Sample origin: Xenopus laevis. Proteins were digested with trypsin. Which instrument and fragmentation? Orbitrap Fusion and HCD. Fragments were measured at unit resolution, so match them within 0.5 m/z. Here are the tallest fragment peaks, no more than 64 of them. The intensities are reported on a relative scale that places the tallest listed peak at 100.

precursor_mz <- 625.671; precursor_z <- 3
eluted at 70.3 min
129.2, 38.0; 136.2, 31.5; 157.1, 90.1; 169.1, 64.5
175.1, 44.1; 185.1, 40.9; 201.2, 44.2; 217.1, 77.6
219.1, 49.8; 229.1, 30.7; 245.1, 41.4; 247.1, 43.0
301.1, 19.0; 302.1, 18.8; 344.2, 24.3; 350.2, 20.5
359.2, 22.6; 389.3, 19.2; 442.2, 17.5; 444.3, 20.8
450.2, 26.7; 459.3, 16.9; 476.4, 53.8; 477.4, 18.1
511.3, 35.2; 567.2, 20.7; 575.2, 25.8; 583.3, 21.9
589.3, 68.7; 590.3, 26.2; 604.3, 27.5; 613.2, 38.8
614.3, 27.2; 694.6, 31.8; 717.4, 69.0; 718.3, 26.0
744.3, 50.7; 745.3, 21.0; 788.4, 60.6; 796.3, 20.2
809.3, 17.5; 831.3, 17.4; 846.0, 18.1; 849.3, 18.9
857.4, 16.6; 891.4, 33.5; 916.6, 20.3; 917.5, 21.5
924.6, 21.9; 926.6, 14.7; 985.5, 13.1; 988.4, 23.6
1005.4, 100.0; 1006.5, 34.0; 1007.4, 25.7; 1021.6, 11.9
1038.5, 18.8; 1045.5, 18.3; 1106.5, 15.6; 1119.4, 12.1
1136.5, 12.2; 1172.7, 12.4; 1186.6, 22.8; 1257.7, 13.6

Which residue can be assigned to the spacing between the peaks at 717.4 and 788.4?
The gap is 71.0, which matches alanine (A), residue mass 71.0.

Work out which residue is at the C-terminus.
Arginine, written R.

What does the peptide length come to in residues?
Residue count: 16.

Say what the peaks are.
y(1)-H2O+ at 157.1, y(6)+ at 717.4, y(5)+ at 589.3, y(7)+ at 788.4, y(4)+ at 476.4, b(13)++ at 744.3, a(2)+ at 219.1, y(1)+ at 175.1, b(2)+ at 247.1, b(2)-H2O+ at 229.1, b(5)+ at 604.3, y(5)+ 13C at 590.3, y(6)+ 13C at 718.3, y(6)++ at 359.2, y(8)+ at 916.6, y(3)+ at 389.3, y(4)+ 13C at 477.4, b(7)+ at 831.3, y(10)+ at 1172.7

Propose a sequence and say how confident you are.
VFLDEVQQQAQLSTIR
Assignment confidence: firm

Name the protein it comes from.
Eukaryotic translation initiation factor 3 subunit L (eif3l, Q8AVJ0), residues 444 to 459; the same sequence is also encoded elsewhere (other genes: 1).